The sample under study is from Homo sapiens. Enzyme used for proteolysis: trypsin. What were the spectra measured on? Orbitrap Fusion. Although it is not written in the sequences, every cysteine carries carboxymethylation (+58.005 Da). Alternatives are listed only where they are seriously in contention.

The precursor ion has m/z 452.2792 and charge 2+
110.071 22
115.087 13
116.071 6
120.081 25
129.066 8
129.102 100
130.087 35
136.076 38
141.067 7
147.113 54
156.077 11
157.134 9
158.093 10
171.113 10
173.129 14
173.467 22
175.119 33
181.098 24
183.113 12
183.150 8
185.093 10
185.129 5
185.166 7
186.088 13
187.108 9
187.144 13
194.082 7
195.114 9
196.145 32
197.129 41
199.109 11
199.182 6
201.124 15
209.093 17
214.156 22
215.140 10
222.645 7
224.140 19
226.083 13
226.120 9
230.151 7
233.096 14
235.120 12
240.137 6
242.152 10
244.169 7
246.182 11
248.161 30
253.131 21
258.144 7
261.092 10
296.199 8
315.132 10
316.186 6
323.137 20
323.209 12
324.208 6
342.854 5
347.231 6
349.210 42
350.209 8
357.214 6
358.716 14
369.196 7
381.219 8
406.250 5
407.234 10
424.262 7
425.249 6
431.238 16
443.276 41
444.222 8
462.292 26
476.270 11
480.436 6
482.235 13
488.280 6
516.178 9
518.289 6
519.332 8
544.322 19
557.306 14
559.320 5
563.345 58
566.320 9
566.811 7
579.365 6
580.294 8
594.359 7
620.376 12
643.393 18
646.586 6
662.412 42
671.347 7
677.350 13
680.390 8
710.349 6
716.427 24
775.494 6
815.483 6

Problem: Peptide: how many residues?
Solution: It contains 8 residues.

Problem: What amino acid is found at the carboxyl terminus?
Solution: Lysine (K)

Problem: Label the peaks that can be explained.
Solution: y1-18 = 129.102, y1-17 = 130.087, y1 = 147.113, a2 = 214.156, y4-18^2 = 222.645, b2-18 = 224.140, y2-18 = 230.151, b2 = 242.152, y2 = 248.161, int. TIT = 316.186, b3-18 = 323.209, y3 = 349.210, b4-18 = 424.262, precursor-18^2 = 443.276, y4 = 462.292, y5 = 563.345, y6 = 662.412, y7 = 775.494

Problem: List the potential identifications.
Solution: {"QLVTITTK": "99%"}